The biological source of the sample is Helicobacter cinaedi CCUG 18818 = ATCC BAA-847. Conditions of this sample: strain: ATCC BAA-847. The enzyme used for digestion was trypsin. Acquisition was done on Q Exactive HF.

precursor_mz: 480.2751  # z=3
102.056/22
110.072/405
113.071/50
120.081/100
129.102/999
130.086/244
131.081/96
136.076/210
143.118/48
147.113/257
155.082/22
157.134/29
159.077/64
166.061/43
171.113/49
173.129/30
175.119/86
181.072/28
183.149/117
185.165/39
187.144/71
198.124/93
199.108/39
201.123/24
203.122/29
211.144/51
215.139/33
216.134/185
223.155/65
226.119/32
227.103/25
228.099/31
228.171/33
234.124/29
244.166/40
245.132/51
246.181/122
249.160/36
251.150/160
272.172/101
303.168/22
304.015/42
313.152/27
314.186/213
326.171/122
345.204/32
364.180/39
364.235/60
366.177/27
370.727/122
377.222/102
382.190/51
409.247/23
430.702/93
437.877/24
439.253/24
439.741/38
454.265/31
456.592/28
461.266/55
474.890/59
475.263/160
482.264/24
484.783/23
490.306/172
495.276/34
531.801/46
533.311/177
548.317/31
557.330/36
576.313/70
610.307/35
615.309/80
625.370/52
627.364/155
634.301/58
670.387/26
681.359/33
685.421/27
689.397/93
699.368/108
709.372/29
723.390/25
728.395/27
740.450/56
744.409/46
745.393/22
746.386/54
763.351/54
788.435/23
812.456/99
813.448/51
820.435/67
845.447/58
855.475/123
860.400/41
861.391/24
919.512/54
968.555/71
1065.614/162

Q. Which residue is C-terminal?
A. K, that is, lysine.

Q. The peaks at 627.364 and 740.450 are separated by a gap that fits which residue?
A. For a gap of 113.086, the match is leucine or isoleucine (L/I), with residue mass 113.084.

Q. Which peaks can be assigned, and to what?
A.
mz,ion
147.113,y1 +K
246.181,y2 +V
377.222,y3 +M
490.306,y4 +L
627.364,y5 +H
314.186,y5++
740.450,y6 +I
370.727,y6++
855.475,y7 +D
968.555,y8 +L
484.783,y8++
1065.614,y9 +P
533.311,y9++
456.592,y12+++ +SSK
159.077,b2 +AS
699.368,b7
812.456,b8 +I
475.263,b9++ +H
531.801,b10++ +L
129.102,y1-H2O
130.086,y1-NH3
228.171,y2-H2O
228.099,b3-H2O
681.359,b7-H2O
131.081,a2
303.168,internal SSK
326.171,internal PLD
364.235,internal IHL
366.177,internal DIH
382.190,internal HLM
439.253,internal PLDI
454.265,internal KPLD
495.276,internal IHLM
576.313,internal PLDIH
689.397,internal PLDIHL
110.072,H immonium

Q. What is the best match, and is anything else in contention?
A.
* ASSKPLDIHLMVK 0.99